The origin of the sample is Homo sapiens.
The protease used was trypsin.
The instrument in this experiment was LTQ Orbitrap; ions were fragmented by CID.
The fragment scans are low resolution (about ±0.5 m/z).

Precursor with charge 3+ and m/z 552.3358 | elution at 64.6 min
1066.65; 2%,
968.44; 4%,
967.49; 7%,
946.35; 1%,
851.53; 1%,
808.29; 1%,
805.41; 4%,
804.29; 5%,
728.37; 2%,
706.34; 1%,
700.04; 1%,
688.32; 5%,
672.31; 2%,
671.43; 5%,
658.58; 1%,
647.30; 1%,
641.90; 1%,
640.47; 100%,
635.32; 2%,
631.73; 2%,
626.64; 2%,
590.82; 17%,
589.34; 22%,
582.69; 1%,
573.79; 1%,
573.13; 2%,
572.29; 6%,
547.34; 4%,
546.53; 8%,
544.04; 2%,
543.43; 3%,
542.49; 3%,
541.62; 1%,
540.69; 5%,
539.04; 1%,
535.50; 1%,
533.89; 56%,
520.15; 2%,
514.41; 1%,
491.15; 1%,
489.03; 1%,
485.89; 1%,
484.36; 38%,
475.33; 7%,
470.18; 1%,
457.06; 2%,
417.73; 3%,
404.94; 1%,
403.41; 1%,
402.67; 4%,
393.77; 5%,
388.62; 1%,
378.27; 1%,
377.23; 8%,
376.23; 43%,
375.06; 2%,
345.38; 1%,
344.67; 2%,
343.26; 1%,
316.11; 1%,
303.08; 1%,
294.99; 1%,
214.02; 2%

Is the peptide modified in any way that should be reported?
Yes. Modification list: a TMT 6/10/11-plex tag on the N-terminus and a TMT 6/10/11-plex tag on K11.

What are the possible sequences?
#1 (+229.16)-AAIATFYVNVK(+229.16) 0.99

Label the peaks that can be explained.
  376.23 y(1)+
  475.33 y(2)+
  589.34 y(3)+
  688.32 y(4)+
  402.67 b(6)++
  967.49 b(7)+
  484.36 b(7)++
  1066.65 b(8)+
  533.89 b(8)++
  590.82 b(9)++
  640.47 b(10)++
  572.29 y(3)-NH3+
  671.43 y(4)-NH3+
  393.77 b(6)-H2O++
  546.53 prec-H2O+++
  377.23 y(1)+ isotope
  573.13 y(3)-NH3+ isotope
  672.31 y(4)-NH3+ isotope
  968.44 b(7)+ isotope

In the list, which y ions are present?
y1, y2, y3 and y4.

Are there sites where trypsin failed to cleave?
Count: 0.

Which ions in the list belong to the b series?
b6, b7, b8, b9 and b10.